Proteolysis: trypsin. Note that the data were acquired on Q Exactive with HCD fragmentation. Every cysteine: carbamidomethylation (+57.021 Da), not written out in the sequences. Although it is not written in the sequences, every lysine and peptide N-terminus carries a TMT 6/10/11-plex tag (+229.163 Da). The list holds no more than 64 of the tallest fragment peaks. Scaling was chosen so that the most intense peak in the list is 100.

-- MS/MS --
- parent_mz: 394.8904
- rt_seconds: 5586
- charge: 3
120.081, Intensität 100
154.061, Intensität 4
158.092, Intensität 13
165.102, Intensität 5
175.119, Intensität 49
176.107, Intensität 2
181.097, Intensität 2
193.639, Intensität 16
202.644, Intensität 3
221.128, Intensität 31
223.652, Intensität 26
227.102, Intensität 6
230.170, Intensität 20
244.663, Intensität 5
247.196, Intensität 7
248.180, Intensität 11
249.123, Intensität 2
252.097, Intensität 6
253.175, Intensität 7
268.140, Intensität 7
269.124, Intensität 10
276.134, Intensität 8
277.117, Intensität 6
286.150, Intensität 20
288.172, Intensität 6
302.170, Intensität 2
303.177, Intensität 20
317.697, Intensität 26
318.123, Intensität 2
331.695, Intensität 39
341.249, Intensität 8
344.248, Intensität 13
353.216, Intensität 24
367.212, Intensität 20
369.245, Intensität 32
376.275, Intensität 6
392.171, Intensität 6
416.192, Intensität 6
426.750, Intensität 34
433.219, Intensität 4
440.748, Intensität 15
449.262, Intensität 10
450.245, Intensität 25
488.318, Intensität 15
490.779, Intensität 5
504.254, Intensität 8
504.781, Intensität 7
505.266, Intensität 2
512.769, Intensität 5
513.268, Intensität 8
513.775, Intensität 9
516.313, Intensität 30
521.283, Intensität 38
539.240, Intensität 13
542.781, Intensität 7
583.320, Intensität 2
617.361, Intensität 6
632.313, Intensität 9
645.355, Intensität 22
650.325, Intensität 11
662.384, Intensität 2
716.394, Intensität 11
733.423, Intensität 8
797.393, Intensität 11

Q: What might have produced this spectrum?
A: RFEAFQR
Posterior probability: 0.99

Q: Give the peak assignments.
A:
imm(F): 120.08
y1-NH3: 158.09
y1: 175.12
b1²⁺: 193.64
cleaved tag: 230.17
int FE-CO: 249.12
int FQ: 276.13
int FE: 277.12
y2-NH3: 286.15
y2: 303.18
b3²⁺: 331.70
b4²⁺: 367.21
y3-NH3: 433.22
b5²⁺: 440.75
y3: 450.25
y4-NH3: 504.25
b6²⁺: 504.78
b2-NH3: 516.31
y4: 521.28
y5-H2O: 632.31
b3-NH3: 645.36
y5: 650.33
b3: 662.38
b4-NH3: 716.39
b4: 733.42
y6: 797.39

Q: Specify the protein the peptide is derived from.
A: Nesprin-2 (SYNE2, Q8WXH0), residues 6178 to 6184.